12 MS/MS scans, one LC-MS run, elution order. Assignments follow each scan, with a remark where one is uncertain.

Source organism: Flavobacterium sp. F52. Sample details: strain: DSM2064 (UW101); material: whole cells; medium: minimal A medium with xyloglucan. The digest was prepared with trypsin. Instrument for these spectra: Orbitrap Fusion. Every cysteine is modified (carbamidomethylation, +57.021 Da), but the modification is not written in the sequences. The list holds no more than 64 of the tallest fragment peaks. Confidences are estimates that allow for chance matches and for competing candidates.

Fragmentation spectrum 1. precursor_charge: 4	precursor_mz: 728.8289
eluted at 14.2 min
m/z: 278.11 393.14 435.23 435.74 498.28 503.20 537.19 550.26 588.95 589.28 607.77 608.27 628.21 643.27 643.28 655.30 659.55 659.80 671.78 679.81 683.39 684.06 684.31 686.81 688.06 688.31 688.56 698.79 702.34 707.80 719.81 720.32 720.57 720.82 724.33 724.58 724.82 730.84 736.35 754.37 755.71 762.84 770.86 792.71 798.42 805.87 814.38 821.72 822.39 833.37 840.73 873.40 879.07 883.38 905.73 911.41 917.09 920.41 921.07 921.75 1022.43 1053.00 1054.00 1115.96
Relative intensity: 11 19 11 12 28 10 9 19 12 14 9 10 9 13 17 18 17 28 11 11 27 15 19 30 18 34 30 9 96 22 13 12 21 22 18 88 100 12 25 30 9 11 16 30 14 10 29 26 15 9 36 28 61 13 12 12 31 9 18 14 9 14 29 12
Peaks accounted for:
| m/z | ion |
|---|---|
| 498.28 | y4 |
| 683.39 | y6 |
| 798.42 | y7 |
| 435.23 | y8++ |
| 550.26 | y10++ |
| 607.77 | y11++ |
| 686.81 | y13++ |
| 736.35 | y14++ |
| 588.95 | y17+++ |
| 1053.00 | y20++ |
| 702.34 | y20+++ |
| 754.37 | y22+++ |
| 792.71 | y23+++ |
| 821.72 | y24+++ |
| 840.73 | y25+++ |
| 879.07 | y26+++ |
| 659.55 | y26++++ |
| 917.09 | y27+++ |
| 278.11 | b2 |
| 393.14 | b3 |
| 537.19 | b5 |
| 643.28 | b12++ |
| 671.78 | b13++ |
| 770.86 | b15++ |
| 814.38 | b16++ |
| 1022.43 | b20++ |
| 805.87 | b16-NH3++ |
| 724.33 | parent-H2O++++ |
| 724.58 | parent-NH3++++ |
| 589.28 | y17+++ iso1 |
| 608.27 | y11++ iso1 |
| 659.80 | y26++++ iso1 |
| 724.82 | parent-NH3++++ iso1 |
Possible sequences:
#1 YNN[+0.9840]GSDGVPKDHGVVSADDDADGKVHSR | high, 95%
Elemental formula: C119H182N38O48
Mass error: -3.6 ppm

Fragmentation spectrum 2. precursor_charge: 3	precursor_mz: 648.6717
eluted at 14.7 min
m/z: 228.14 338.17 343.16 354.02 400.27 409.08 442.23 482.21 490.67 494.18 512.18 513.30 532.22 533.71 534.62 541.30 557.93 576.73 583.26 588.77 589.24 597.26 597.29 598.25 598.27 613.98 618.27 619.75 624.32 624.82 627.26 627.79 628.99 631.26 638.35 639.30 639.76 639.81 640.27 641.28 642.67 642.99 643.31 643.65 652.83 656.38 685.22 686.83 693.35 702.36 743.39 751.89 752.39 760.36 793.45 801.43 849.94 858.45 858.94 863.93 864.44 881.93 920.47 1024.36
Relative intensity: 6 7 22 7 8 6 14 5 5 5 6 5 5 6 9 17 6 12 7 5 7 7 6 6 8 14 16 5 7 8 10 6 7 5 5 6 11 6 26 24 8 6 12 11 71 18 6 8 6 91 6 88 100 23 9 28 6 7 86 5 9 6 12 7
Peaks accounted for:
| m/z | ion |
|---|---|
| 400.27 | y3 |
| 656.38 | y6 |
| 793.45 | y7 |
| 624.32 | y11++ |
| 652.83 | y12++ |
| 702.36 | y13++ |
| 751.89 | y14++ |
| 801.43 | y15++ |
| 534.62 | y15+++ |
| 858.94 | y16++ |
| 343.16 | b3 |
| 442.23 | b4 |
| 541.30 | b5 |
| 693.35 | y13-H2O++ |
| 849.94 | y16-H2O++ |
| 513.30 | a5 |
| 642.67 | parent-H2O+++ |
| 624.82 | y11++ iso1 |
| 752.39 | y14++ iso1 |
Possible sequences:
#1 NLN[+0.9840]VVVGSEHTHGAQKPR | moderate, 80%
#2 N[+0.9840]LNVVVGSEHTHGAQKPR | very low, 20%

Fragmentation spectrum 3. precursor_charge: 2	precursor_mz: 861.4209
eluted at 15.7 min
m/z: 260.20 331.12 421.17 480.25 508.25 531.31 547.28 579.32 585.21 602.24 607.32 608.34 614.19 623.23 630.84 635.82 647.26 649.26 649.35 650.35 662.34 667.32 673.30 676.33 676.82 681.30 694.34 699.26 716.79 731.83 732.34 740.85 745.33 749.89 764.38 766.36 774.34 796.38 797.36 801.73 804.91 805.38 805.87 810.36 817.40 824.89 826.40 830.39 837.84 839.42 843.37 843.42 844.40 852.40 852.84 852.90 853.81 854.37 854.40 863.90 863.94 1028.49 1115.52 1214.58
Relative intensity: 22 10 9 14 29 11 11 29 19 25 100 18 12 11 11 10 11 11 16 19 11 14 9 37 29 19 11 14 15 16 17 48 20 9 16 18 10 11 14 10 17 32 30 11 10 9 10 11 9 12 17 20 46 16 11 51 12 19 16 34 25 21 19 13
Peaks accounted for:
| m/z | ion |
|---|---|
| 260.20 | y2 |
| 649.35 | y6 |
| 764.38 | y7 |
| 1028.49 | y9 |
| 1115.52 | y10 |
| 1214.58 | y11 |
| 676.33 | y12++ |
| 740.85 | y13++ |
| 508.25 | b4 |
| 607.32 | b5 |
| 694.34 | b6 |
| 681.30 | b12++ |
| 731.83 | b13++ |
| 667.32 | y12-H2O++ |
| 732.34 | y13-NH3++ |
| 796.38 | y14-NH3++ |
| 579.32 | a5 |
| 852.40 | parent-H2O++ |
| 852.90 | parent-NH3++ |
Possible sequences:
#1 IQEHVSTYN[+0.9840]NSSTIK | high, 90%
#2 IQEHVSTYNN[+0.9840]SSTIK | very low, 5%
Elemental formula: C73H116N20O28
Mass error: +0.3 ppm

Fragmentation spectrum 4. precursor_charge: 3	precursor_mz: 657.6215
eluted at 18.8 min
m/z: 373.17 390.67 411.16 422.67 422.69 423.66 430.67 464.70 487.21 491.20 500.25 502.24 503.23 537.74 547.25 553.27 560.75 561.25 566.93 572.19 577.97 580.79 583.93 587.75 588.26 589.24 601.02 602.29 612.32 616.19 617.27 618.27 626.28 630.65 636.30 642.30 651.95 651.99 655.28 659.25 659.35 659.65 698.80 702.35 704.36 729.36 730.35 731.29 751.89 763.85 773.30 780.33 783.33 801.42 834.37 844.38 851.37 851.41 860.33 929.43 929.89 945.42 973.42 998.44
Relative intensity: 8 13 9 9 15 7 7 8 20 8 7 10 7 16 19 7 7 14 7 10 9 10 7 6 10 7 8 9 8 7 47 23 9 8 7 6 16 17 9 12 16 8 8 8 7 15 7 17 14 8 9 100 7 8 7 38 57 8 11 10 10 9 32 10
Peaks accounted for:
| m/z | ion |
|---|---|
| 502.24 | y4 |
| 617.27 | y5 |
| 780.33 | y6 |
| 390.67 | y6++ |
| 851.37 | y7 |
| 998.44 | y8 |
| 729.36 | b6 |
| 844.38 | b7 |
| 422.69 | b7++ |
| 973.42 | b8 |
| 487.21 | b8++ |
| 560.75 | b9++ |
| 491.20 | y8-NH3++ |
| 587.75 | b10-NH3++ |
| 651.95 | parent-NH3+++ |
Possible sequences:
#1 ISREDQDEFAYN[+0.9840]SHMK | moderate, 70%
#2 anything else | very low, 30%

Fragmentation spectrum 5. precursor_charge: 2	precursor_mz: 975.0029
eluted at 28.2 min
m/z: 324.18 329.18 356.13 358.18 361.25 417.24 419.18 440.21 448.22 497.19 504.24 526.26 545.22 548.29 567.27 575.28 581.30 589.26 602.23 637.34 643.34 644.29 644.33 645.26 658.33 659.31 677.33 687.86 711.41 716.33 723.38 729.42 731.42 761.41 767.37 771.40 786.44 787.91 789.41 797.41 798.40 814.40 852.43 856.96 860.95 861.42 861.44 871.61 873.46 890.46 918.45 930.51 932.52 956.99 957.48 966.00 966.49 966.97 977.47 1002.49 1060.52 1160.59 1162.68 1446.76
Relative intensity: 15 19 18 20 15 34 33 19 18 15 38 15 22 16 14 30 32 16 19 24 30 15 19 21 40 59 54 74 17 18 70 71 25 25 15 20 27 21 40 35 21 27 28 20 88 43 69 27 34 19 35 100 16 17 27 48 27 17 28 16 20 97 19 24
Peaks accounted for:
| m/z | ion |
|---|---|
| 417.24 | y3 |
| 729.42 | y6 |
| 786.44 | y7 |
| 873.46 | y8 |
| 930.51 | y9 |
| 1160.59 | y11 |
| 637.34 | y12++ |
| 687.86 | y13++ |
| 723.38 | y14++ |
| 860.95 | y16++ |
| 918.45 | y17++ |
| 504.24 | b4 |
| 575.28 | b5 |
| 789.41 | b7 |
| 890.46 | b8 |
| 711.41 | y6-H2O |
| 787.91 | y15-H2O++ |
| 852.43 | y16-NH3++ |
| 659.31 | b6-NH3 |
| 771.40 | b7-H2O |
| 1002.49 | b9-NH3 |
| 814.40 | b16-H2O++ |
| 329.18 | a3 |
| 966.00 | parent-H2O++ |
| 966.49 | parent-NH3++ |
| 448.22 | int(QFAT) |
Possible sequences:
#1 LN[+0.9840]QFATITEGSGPSKLER | high, 85%
#2 LNQ[+0.9840]FATITEGSGPSKLER | very low, 5%
Elemental formula: C84H137N23O30
Mass error: +0.6 ppm

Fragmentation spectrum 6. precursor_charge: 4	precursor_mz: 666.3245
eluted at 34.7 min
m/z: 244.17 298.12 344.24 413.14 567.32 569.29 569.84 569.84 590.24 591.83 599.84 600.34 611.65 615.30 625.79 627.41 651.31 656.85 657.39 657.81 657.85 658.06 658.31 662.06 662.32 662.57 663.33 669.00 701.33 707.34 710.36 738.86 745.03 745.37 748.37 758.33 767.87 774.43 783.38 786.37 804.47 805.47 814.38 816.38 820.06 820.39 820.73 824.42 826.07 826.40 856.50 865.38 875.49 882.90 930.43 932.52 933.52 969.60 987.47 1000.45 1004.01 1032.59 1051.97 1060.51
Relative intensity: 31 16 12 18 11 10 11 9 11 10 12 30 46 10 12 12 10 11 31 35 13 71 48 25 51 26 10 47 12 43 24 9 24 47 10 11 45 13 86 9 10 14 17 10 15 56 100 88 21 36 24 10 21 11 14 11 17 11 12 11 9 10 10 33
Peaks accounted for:
| m/z | ion |
|---|---|
| 244.17 | y2 |
| 567.32 | y10++ |
| 710.36 | y13++ |
| 767.87 | y14++ |
| 824.42 | y15++ |
| 611.65 | y17+++ |
| 669.00 | y19+++ |
| 1060.51 | y20++ |
| 707.34 | y20+++ |
| 745.03 | y21+++ |
| 783.38 | y22+++ |
| 826.07 | y23+++ |
| 298.12 | b2-NH3 |
| 413.14 | b3-NH3 |
| 662.06 | parent-NH3++++ |
| 662.32 | parent-NH3++++ iso1 |
| 662.57 | parent-NH3++++ iso2 |
| 745.37 | y21+++ iso1 |
| 826.40 | y23+++ iso1 |
Possible sequences:
#1 WQDLN[+0.9840]GDGKIDGNDRDFLGTSLPK | moderate, 80%
#2 anything else | very low, 20%

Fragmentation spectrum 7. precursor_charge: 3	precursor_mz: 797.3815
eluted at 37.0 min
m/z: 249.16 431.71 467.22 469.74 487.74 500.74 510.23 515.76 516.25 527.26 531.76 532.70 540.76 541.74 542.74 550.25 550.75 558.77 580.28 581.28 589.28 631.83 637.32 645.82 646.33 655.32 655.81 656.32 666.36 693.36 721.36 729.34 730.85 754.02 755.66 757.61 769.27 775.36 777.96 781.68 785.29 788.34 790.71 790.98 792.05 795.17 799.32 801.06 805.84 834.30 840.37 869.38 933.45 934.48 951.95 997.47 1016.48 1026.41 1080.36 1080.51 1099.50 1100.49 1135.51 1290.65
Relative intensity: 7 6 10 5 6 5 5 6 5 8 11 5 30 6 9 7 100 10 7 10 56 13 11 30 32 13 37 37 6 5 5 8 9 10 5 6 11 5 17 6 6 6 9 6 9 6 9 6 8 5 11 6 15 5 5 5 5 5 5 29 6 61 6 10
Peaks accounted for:
| m/z | ion |
|---|---|
| 840.37 | y7 |
| 1100.49 | y9 |
| 550.75 | y9++ |
| 655.81 | y11++ |
| 729.34 | y12++ |
| 431.71 | b8++ |
| 933.45 | b9 |
| 467.22 | b9++ |
| 1080.51 | b10 |
| 540.76 | b10++ |
| 589.28 | b11++ |
| 1290.65 | b12 |
| 645.82 | b12++ |
| 541.74 | y9-H2O++ |
| 531.76 | b10-H2O++ |
| 580.28 | b11-H2O++ |
| 637.32 | b12-NH3++ |
| 646.33 | b12++ iso1 |
| 656.32 | y11++ iso1 |
Possible sequences:
#1 GFTANKNEAFPIPYSEFN[+0.9840]NTK | low, 40%
#2 GFTANKNEAFPIPYSEFNN[+0.9840]TK | low, 40%
#3 anything else | very low, 20%

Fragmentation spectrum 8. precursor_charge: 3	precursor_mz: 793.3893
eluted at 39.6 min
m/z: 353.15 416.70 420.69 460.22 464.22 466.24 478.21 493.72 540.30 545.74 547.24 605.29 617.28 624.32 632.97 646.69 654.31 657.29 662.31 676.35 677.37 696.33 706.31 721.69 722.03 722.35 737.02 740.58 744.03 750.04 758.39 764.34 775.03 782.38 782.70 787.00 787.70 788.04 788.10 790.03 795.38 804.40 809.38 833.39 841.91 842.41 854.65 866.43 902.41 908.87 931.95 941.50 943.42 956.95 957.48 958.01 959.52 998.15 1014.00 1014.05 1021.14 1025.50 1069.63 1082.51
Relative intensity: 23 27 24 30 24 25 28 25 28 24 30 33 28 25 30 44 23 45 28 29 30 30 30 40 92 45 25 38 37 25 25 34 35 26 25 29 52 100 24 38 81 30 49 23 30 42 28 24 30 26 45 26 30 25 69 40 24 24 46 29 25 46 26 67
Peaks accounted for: nothing assigned
Possible sequences: no confident match

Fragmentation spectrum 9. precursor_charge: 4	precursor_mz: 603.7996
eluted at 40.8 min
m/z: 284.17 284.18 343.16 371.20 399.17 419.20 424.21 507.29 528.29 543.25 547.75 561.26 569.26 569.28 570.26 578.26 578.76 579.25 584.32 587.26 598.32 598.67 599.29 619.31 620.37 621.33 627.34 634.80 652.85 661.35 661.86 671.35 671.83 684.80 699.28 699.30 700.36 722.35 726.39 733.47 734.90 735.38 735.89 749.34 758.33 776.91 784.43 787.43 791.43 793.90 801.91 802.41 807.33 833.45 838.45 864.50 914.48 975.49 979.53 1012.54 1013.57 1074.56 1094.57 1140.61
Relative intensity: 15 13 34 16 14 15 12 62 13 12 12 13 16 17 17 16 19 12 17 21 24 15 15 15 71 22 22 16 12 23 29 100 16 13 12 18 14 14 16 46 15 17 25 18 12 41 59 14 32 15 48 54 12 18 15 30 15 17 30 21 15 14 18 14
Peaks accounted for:
| m/z | ion |
|---|---|
| 284.17 | y2 |
| 371.20 | y3 |
| 584.32 | y5 |
| 671.35 | y6 |
| 784.43 | y7 |
| 1012.54 | y9 |
| 587.26 | b11++ |
| 758.33 | b14++ |
| 661.86 | y12-H2O++ |
| 578.26 | b11-H2O++ |
| 578.76 | b11-NH3++ |
| 634.80 | b12-H2O++ |
| 749.34 | b14-H2O++ |
| 599.29 | parent-H2O++++ |
| 343.16 | int(LND) |
Possible sequences:
#1 FTNATHN[+0.9840]LDGTLNDLLSNVSHK | low, 40%
#2 FTN[+0.9840]ATHNLDGTLNDLLSNVSHK | very low, 35%
#3 FTNATHNLDGTLN[+0.9840]DLLSNVSHK | very low, 5%
#4 anything else | very low, 20%

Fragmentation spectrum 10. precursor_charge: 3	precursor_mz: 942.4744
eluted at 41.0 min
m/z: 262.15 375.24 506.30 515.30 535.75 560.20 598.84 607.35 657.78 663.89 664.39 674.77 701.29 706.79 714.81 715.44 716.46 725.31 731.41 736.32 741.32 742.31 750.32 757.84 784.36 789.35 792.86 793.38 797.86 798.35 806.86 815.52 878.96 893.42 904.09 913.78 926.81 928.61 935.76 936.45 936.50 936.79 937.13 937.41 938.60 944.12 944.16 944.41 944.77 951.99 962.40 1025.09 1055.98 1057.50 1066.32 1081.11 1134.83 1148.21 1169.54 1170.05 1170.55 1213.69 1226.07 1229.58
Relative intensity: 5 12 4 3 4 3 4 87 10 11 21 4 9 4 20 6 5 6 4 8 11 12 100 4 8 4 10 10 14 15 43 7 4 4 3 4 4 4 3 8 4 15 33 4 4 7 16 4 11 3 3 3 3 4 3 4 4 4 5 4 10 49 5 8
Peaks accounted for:
| m/z | ion |
|---|---|
| 262.15 | y2 |
| 375.24 | y3 |
| 715.44 | y6 |
| 515.30 | y9++ |
| 1213.69 | y11 |
| 607.35 | y11++ |
| 663.89 | y12++ |
| 951.99 | y17++ |
| 535.75 | b10++ |
| 657.78 | b12++ |
| 714.81 | b13++ |
| 750.32 | b14++ |
| 806.86 | b15++ |
| 1055.98 | b20++ |
| 1169.54 | b22++ |
| 506.30 | y9-H2O++ |
| 598.84 | y11-NH3++ |
| 741.32 | b14-H2O++ |
| 797.86 | b15-H2O++ |
| 798.35 | b15-NH3++ |
| 936.45 | parent-H2O+++ |
| 936.79 | parent-NH3+++ |
| 937.13 | parent-NH3+++ iso1 |
Possible sequences:
#1 VHN[+0.9840]GEASLNFDENALPSSQVNLILSR | moderate, 65%
#2 VHNGEASLN[+0.9840]FDENALPSSQVNLILSR | very low, 15%
#3 anything else | very low, 20%

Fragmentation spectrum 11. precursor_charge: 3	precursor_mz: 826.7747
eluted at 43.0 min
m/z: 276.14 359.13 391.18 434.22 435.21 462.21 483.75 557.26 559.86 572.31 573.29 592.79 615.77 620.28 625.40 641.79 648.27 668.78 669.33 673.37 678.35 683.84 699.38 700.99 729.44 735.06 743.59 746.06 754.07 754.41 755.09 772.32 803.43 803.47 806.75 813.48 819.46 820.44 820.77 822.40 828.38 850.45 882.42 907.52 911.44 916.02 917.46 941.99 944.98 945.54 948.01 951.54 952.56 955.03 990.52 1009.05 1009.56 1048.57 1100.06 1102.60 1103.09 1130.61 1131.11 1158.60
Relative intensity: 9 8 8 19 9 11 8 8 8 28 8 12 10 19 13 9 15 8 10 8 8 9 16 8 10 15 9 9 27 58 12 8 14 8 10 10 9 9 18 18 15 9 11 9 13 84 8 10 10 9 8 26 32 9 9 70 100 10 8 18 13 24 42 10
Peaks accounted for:
| m/z | ion |
|---|---|
| 572.31 | y6 |
| 813.48 | y8 |
| 625.40 | y12++ |
| 729.44 | y14++ |
| 916.02 | y17++ |
| 951.54 | y18++ |
| 1009.05 | y19++ |
| 735.06 | y20+++ |
| 1130.61 | y21++ |
| 276.14 | b3 |
| 462.21 | b4 |
| 648.27 | b6 |
| 907.52 | y17-NH3++ |
| 434.22 | a4 |
| 620.28 | a6 |
| 820.77 | parent-H2O+++ |
| 359.13 | int(GWD) |
| 391.18 | int(FGW) |
| 1009.56 | y19++ iso1 |
| 1131.11 | y21++ iso1 |
Possible sequences:
#1 AFGWDAPEFAHLPLILKPVGN[+0.9840]GK | moderate, 80%
#2 anything else | very low, 20%

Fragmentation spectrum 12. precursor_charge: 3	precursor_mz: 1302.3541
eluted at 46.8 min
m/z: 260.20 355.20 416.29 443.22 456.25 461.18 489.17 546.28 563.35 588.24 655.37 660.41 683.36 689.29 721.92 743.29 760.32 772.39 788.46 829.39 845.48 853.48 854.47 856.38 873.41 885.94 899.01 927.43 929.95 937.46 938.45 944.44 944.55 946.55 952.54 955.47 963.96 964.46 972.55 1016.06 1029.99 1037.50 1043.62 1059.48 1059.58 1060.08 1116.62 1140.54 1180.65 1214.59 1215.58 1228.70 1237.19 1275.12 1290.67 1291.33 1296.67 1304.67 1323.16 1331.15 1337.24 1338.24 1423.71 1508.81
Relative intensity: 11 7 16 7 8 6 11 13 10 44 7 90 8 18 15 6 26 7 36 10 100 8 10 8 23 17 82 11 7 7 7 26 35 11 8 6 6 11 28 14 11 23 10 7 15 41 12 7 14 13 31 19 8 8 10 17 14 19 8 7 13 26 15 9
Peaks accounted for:
| m/z | ion |
|---|---|
| 260.20 | y2 |
| 416.29 | y4 |
| 563.35 | y5 |
| 660.41 | y6 |
| 788.46 | y7 |
| 845.48 | y8 |
| 944.55 | y9 |
| 1043.62 | y10 |
| 1228.70 | y12 |
| 721.92 | y14++ |
| 489.17 | b4 |
| 588.24 | b5 |
| 689.29 | b6 |
| 760.32 | b7 |
| 873.41 | b8 |
| 944.44 | b9 |
| 1059.48 | b10 |
| 1215.58 | b12 |
| 743.29 | b7-NH3 |
| 856.38 | b8-NH3 |
| 927.43 | b9-NH3 |
| 443.22 | int(SNLQ) |
Possible sequences:
#1 NENMVTALADGVSNLQISSFP[+15.9949]GTVTLNAVVGQPFGVLK via the M+1 peak | high, 90%
Elemental formula: C172H279N45O56S